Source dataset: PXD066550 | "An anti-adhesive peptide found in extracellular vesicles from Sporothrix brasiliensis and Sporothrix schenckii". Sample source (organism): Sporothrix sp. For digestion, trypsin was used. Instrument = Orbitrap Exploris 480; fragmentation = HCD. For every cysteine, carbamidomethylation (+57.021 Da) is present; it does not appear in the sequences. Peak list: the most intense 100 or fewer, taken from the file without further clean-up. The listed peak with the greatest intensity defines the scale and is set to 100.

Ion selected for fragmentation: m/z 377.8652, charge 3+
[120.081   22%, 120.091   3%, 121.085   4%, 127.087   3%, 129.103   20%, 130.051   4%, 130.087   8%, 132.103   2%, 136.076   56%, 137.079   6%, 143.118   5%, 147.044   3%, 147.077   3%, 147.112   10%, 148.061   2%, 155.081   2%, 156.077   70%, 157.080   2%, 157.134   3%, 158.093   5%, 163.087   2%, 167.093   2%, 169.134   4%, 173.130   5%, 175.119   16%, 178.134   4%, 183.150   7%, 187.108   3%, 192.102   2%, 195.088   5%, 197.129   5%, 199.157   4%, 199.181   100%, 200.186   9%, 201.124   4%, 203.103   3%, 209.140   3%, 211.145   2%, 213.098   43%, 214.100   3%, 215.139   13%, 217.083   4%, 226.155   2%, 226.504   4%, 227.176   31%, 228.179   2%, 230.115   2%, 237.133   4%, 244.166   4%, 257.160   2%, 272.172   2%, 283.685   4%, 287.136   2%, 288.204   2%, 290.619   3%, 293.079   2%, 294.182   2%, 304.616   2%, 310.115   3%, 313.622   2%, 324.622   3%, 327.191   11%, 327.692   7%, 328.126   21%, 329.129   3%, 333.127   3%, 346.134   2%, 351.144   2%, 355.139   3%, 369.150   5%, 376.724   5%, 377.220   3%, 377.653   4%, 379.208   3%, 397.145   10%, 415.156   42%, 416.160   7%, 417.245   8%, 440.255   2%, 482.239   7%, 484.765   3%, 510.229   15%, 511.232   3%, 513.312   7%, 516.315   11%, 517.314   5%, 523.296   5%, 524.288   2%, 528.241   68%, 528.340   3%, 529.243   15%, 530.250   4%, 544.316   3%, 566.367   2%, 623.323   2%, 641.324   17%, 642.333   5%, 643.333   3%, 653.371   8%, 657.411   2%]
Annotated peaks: Y immonium at 136.076, y1 at 175.119, y4 at 516.315, y5^2 at 327.191, y5 at 653.371, y3 at 417.245, y5^2 M+1 at 327.692, Y immonium M+1 at 137.079, y1-NH3 at 158.093, y4 M+1 at 517.314, y8^2 at 484.765, y2-NH3 at 287.136
Top hit: YTDVHVLER - probable, 90%
PTMs: none
Calculated monoisotopic mass: 1130.5720 Da
Precursor error: +1.5 ppm
Explained intensity: 16%
Residues whose order the peaks leave open: T2-V4, L7-E8